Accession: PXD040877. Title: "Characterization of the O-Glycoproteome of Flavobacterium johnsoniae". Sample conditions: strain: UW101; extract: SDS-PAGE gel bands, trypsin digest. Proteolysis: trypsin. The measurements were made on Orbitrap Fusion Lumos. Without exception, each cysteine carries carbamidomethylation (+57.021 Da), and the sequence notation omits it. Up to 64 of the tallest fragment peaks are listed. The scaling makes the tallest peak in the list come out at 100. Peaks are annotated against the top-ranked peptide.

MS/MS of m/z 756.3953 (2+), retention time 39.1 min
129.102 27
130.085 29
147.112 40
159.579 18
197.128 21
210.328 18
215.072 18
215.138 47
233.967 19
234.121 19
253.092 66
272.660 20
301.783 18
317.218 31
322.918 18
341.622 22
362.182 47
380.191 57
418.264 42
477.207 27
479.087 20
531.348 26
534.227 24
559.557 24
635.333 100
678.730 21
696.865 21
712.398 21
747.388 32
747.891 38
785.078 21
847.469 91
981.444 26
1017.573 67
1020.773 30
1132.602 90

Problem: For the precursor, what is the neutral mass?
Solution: 1510.776 Da; that is (m/z − 1.00728) times 2.

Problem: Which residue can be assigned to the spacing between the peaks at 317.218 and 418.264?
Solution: Gap: 101.046 | Match: threonine (T) | Residue mass: 101.048

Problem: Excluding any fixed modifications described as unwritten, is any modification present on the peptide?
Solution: No modification to report.

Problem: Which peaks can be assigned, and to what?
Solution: y1 +K 147.11, y3 +GL 317.22, y4 +T 418.26, y5 +L 531.35, y8 +GQM 847.47, y10 +GI 1017.57, y11 +D 1132.60, y12++ +H 635.33, b3 +EIH 380.19, b9 981.44, y1-H2O 129.10, y1-NH3 130.09, b3-H2O 362.18, b4-H2O 477.21, b5-H2O 534.23, a2 215.14, precursor-H2O++ 747.39, internal HD 253.09, precursor-H2O++ isotope 747.89

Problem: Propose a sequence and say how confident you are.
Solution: EIHDGIGQMLTGLK (confidence 0.99)